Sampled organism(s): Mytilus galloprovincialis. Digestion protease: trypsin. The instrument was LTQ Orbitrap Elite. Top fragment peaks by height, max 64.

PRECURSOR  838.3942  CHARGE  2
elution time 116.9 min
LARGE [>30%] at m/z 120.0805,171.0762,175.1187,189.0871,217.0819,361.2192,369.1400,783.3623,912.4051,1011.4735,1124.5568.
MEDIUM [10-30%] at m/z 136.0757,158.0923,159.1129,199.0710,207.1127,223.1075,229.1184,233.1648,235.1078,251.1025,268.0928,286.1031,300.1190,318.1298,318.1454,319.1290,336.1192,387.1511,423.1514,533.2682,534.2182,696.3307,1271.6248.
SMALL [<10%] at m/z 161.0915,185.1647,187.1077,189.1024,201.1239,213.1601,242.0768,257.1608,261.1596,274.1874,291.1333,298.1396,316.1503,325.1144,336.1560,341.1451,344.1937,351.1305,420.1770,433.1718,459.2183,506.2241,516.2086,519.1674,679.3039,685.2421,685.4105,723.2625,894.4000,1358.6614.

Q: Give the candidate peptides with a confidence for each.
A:
1. TDTSFIVESYGDSVR: confident

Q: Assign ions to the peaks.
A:
- 120.0805: immonium F
- 136.0757: immonium Y
- 158.0923: y1-NH3
- 159.1129: int(SV-CO)
- 175.1187: y1
- 185.1647: int(IV-CO)
- 187.1077: int(SV)
- 189.0871: a2
- 199.0710: b2-H2O
- 201.1239: int(VE-CO)
- 207.1127: int(SF-CO)
- 213.1601: int(IV)
- 217.0819: b2
- 223.1075: int(SY-CO)
- 229.1184: int(VE)
- 233.1648: int(FI-CO)
- 235.1078: int(SF)
- 251.1025: int(SY)
- 257.1608: y2-NH3
- 261.1596: int(FI)
- 274.1874: y2
- 298.1396: int(VES-H2O)
- 300.1190: b3-H2O
- 316.1503: int(VES)
- 318.1298: b3
- 318.1454: int(TSF-H2O)
- 336.1192: int(YGD)
- 336.1560: int(TSF)
- 344.1937: y3-NH3
- 361.2192: y3
- 387.1511: b4-H2O
- 423.1514: int(SYGD)
- 459.2183: y4-NH3
- 533.2682: y5
- 534.2182: b5-H2O
- 679.3039: y6-NH3
- 696.3307: y6
- 783.3623: y7
- 894.4000: y8-H2O
- 912.4051: y8
- 1011.4735: y9
- 1124.5568: y10
- 1271.6248: y11
- 1358.6614: y12

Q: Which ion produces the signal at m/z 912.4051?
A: The ion y8 gives the peak at m/z 912.4051; it corresponds to the last 8 residues (ESYGDSVR), charge 1+.

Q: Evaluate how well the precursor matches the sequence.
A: With a calculated m/z of 838.3941, the error comes to +0.1 ppm.

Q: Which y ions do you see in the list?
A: y1, y2, y3, y5, y6, y7, y8, y9, y10, y11 and y12.

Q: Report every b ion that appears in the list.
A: b2 and b3.